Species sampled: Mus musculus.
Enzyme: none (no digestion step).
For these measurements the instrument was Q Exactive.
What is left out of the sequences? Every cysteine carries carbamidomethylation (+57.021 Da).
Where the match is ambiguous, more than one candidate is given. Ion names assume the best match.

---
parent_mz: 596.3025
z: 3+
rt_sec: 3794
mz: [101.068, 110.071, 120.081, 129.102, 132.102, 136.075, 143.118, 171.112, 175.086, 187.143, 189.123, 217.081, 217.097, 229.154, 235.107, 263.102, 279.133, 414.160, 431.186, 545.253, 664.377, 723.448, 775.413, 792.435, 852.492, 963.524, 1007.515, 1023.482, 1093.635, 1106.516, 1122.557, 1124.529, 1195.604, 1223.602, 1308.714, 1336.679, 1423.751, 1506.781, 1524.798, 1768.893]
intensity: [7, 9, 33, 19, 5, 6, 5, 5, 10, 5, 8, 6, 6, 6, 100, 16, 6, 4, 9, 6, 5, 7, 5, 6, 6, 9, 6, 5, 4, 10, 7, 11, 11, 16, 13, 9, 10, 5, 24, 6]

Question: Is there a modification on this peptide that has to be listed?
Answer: The answer is no.

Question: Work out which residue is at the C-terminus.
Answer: Leucine or isoleucine, symbol L/I.

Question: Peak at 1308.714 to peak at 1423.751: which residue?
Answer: The observed gap, 115.037, agrees with the residue mass of aspartate (D), 115.027.

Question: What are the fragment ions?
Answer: 132.10 = y_1 +L, 189.12 = y_2 +G, 723.45 = y_7, 852.49 = y_8 +E, 1093.64 = y_10 +LQ, 1308.71 = y_12 +SQ, 1423.75 = y_13 +D, 1524.80 = y_14 +T, 263.10 = b_2 +DF, 171.11 = y_2-H2O, 963.52 = y_9-NH3, 1506.78 = y_14-H2O, 235.11 = a_2, 217.08 = int TD, 110.07 = imm H, 120.08 = imm F

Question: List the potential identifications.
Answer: DFTDSQLQEGKHVIGL (99%)

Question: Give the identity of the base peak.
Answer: m/z 235.107 is assigned as a_2, that is, the first 2 residues (DF), charge 1+, minus CO.